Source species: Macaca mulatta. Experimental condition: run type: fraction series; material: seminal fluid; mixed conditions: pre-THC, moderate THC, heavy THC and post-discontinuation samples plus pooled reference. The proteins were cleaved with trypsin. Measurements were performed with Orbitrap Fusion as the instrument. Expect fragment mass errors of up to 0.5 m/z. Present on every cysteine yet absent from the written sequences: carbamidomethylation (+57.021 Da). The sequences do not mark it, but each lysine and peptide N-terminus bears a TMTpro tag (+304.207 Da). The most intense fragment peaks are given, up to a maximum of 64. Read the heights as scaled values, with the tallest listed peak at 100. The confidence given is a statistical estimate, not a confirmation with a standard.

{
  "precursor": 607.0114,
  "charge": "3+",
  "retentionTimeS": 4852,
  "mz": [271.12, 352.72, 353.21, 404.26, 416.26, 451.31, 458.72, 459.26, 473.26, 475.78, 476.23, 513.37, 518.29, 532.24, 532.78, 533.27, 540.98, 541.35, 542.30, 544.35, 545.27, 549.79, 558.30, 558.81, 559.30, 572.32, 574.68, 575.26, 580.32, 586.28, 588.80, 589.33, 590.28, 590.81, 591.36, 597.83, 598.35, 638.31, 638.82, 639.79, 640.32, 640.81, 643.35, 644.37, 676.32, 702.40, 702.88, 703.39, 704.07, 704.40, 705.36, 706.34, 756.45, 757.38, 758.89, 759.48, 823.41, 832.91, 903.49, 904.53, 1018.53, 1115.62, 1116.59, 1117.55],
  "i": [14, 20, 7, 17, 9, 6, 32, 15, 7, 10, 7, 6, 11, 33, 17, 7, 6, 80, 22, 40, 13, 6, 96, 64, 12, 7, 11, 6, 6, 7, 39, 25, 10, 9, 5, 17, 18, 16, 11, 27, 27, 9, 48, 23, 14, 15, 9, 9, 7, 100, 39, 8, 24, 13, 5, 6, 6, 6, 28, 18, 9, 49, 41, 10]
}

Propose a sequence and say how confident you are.
VHYPDFLVQIQR
Probability: 0.99

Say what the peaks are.
b3 = 704.40; y9++ = 558.30; b2 = 541.35; y9 = 1115.62; y5 = 643.35; y9 M+1 = 1116.59; y4 = 544.35; b3 M+1 = 705.36; b7++ = 588.80; b6++ = 532.24; b5++ = 458.72; y7 = 903.49; y10++ = 639.79; y6 = 756.45; y5 M+1 = 644.37; b2 M+1 = 542.30; b3++ = 352.72; y7 M+1 = 904.53; b1 = 404.26; b8++ = 638.31; b9++ = 702.40; b2++ = 271.12; a3 = 676.32; y4 M+1 = 545.27; y6 M+1 = 757.38; y8 = 1018.53; y3 = 416.26; b11++ = 823.41; a2 = 513.37; b10++ = 758.89

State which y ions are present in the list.
y3, y4, y5, y6, y7, y8, y9 and y10.

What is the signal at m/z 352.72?
The identity of the m/z 352.72 peak is b3++: the first 3 residues (VHY), charge 2+.

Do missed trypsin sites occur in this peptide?
None.

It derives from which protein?
Prominin 2 (PROM2, A0A5F8ALX6), residues 617 to 628; number of other genes with the same peptide: 1.